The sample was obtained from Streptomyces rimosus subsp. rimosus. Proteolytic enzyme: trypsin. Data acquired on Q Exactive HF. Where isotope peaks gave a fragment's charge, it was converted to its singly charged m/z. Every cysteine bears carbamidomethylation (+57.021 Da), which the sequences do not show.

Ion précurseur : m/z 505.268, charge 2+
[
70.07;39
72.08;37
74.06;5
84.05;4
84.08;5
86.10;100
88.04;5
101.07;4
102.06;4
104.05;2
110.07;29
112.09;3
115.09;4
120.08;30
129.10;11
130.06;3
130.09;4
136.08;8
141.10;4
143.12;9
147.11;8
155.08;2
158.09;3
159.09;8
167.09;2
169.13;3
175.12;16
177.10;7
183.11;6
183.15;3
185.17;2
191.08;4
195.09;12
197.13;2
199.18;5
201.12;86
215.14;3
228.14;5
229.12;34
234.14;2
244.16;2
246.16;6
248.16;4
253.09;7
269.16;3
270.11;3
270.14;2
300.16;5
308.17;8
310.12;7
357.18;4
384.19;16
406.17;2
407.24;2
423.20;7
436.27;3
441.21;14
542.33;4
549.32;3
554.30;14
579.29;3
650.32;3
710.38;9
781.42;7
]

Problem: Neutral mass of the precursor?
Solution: The expression (m/z − 1.00728) × 2 evaluates to 1008.521 Da.

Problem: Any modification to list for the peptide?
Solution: Nope.

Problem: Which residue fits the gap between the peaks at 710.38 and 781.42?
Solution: The match is alanine (A): gap 71.04, residue mass 71.04.

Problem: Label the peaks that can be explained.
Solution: 72.08 (imm. V) | 86.10 (imm. L/I) | 88.04 (a1) | 110.07 (imm. H) | 167.09 (int GH-CO) | 195.09 (int GH) | 201.12 (a2) | 228.14 (int AGV) | 229.12 (b2) | 253.09 (int HD) | 300.16 (b3) | 308.17 (int LGH) | 310.12 (int GHD) | 357.18 (b4) | 384.19 (y3) | 423.20 (y4-H2O) | 441.21 (y4) | 554.30 (y5) | 710.38 (y7) | 781.42 (y8)

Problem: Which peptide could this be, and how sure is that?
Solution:
1. DLAGVLGHDL (prob. 99%)